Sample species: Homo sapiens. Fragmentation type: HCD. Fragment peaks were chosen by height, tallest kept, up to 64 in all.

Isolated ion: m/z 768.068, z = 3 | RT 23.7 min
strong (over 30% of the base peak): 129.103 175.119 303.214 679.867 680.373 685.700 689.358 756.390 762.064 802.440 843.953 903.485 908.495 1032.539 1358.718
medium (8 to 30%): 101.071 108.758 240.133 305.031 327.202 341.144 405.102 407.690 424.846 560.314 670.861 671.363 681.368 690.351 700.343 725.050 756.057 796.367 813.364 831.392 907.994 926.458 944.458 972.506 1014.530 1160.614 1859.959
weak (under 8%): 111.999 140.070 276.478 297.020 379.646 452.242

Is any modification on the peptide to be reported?
None to report.

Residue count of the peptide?
19 residues.

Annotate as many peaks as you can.
y(1) +R = 175.119 | y(2) +K = 303.214 | y(4) +QE = 560.314 | y(5) +E = 689.358 | y(6) +I = 802.440 | y(7) +T = 903.485 | y(7)++ = 452.242 | y(8) +E = 1032.539 | y(9) +K = 1160.614 | y(11) +PT = 1358.718 | y(11)++ = 679.867 | y(14)++ +NTL = 843.953 | y(15)++ +K = 907.994 | y(16)++ +E = 972.506 | y(18)+++ +TQ = 725.050 | b(7) = 831.392 | b(8) +L = 944.458 | b(12)++ = 700.343 | y(8)-H2O = 1014.530 | y(11)-H2O++ = 670.861 | y(11)-NH3++ = 671.363 | b(3)-H2O = 341.144 | b(7)-H2O = 813.364 | b(7)-NH3++ = 407.690 | b(8)-H2O = 926.458 | parent-H2O+++ = 762.064 | internal PTK = 327.202 | imm Q = 101.071 | y(11)++ isotope = 680.373 | y(15)++ isotope = 908.495

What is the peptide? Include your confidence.
ETQEKNTLPTKETIEQEKR
Assignment confidence: 99%
Other candidates: none